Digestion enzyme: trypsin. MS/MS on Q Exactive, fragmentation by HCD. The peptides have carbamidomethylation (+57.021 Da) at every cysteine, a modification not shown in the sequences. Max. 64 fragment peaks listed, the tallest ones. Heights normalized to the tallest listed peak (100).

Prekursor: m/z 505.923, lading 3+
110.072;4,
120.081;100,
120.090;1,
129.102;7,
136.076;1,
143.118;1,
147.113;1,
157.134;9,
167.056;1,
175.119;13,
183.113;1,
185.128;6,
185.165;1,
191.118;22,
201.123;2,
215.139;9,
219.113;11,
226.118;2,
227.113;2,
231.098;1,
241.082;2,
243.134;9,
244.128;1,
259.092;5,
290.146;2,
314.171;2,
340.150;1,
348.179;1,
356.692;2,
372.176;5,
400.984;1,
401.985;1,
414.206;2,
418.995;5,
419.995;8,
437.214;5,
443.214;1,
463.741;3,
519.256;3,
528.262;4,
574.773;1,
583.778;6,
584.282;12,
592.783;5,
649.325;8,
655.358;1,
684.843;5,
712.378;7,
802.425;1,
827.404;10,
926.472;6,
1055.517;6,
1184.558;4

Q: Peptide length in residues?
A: 12 residues long.

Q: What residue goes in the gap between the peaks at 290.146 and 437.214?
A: Gap of 147.068 observed, consistent with residue mass 147.068 for phenylalanine (F).

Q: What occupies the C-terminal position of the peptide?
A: Arginine [R].

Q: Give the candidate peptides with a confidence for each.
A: FALEEVDKFFDR
Estimated confidence: 99%

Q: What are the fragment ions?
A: 120.08 is immonium F, 157.13 is internal AL-CO, 175.12 is y1, 185.13 is internal AL, 191.12 is a2, 215.14 is internal LE-CO, 219.11 is b2, 231.10 is internal EE-CO, 241.08 is internal EE-H2O, 243.13 is internal LE, 244.13 is internal DK, 259.09 is internal EE, 290.15 is y2, 314.17 is internal ALE, 348.18 is y5-NH3++, 356.69 is y5++, 372.18 is internal LEE, 414.21 is y6++, 437.21 is y3, 443.21 is internal ALEE, 463.74 is y7++, 519.26 is y8-H2O++, 528.26 is y8++, 583.78 is y9-H2O++, 584.28 is y4, 592.78 is y9++, 649.33 is y10++, 684.84 is y11++, 712.38 is y5, 827.40 is y6, 926.47 is y7, 1055.52 is y8, 1184.56 is y9

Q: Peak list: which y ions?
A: y1, y2, y3, y4, y5, y6, y7, y8, y9, y10 and y11.

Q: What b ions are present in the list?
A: b2.

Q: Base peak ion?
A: m/z 120.081 = immonium F; the immonium ion of phenylalanine.